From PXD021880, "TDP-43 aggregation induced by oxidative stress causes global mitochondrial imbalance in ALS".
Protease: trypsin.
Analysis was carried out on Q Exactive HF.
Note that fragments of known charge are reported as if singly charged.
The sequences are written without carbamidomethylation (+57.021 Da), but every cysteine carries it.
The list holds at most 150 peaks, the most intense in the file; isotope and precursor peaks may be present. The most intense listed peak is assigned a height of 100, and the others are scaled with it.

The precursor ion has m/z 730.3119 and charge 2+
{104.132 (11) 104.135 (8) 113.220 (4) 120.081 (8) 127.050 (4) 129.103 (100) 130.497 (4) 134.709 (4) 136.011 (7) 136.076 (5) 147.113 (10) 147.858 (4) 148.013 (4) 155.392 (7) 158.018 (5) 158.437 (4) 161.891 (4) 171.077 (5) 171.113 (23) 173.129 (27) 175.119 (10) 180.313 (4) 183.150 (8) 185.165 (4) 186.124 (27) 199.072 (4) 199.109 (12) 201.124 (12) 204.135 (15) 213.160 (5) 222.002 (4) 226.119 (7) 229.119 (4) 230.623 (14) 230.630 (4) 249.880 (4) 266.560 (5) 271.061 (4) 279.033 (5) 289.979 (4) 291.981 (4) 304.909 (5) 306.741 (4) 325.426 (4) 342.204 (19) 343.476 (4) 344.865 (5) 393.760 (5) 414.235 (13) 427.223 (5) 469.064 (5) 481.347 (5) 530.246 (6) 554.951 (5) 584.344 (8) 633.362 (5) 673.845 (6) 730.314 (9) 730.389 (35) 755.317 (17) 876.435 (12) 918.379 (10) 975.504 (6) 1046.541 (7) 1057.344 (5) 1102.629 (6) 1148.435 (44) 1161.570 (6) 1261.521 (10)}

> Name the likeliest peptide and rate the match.
TPLDDYSGECFR
Confidence: high, 99%

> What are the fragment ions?
175.119 [y_1]; 755.317 [y_6]; 918.379 [y_7]; 1148.435 [y_9]; 1261.521 [y_10]; 199.109 [b_2]; 427.223 [b_4]; 171.113 [a_2]; 730.314 [prec++]; 120.081 [imm F]; 136.076 [imm Y]

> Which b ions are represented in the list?
b2 and b4.

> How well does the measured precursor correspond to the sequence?
The error is +0.5 ppm relative to the theoretical m/z of 730.3115.

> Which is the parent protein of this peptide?
DEAH (Asp-Glu-Ala-His) box polypeptide 37 (Dhx37, Q6NZL1), residues 443 to 454.

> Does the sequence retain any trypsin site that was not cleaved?
No, none.